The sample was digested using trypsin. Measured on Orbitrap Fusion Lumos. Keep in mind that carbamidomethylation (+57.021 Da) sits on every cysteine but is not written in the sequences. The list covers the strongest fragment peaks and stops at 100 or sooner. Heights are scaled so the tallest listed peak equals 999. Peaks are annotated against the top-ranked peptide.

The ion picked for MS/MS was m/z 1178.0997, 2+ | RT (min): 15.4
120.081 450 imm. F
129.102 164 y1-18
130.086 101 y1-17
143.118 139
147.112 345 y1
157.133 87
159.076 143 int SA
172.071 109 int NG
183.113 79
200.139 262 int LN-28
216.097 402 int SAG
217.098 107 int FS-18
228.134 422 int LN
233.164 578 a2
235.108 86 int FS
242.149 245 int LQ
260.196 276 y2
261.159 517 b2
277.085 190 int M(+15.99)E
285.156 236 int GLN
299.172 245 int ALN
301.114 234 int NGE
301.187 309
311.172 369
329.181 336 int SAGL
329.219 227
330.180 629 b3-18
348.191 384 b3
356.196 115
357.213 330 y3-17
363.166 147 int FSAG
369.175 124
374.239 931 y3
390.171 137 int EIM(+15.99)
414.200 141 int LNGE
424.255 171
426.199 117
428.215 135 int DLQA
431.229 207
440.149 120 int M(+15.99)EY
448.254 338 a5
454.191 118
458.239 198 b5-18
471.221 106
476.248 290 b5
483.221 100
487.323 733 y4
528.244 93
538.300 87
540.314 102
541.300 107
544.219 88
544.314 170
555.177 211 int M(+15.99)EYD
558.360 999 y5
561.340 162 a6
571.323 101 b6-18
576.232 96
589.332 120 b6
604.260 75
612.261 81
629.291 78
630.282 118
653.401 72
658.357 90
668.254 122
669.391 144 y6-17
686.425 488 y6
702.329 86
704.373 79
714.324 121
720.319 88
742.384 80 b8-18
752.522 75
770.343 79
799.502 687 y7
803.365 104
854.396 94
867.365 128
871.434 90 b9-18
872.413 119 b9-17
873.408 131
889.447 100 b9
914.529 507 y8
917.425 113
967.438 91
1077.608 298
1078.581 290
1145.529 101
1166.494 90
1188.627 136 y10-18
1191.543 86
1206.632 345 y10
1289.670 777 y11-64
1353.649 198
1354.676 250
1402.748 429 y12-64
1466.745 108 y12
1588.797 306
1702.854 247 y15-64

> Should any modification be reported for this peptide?
Yes, it is modified: oxidation on M11.

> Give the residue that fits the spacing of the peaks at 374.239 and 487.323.
The spacing of 113.084 matches leucine or isoleucine (L/I), whose residue mass is 113.084.

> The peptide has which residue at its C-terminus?
K (lysine).

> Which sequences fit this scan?
LFSAGLNGEIM(+15.99)EYDLQALNIK 99%

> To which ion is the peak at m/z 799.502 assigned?
The peak at m/z 799.502 is assigned to y7, which represents the last 7 residues (LQALNIK), charge 1+.

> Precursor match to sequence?
By calculation the m/z is 1178.0987, which means an error of +0.9 ppm.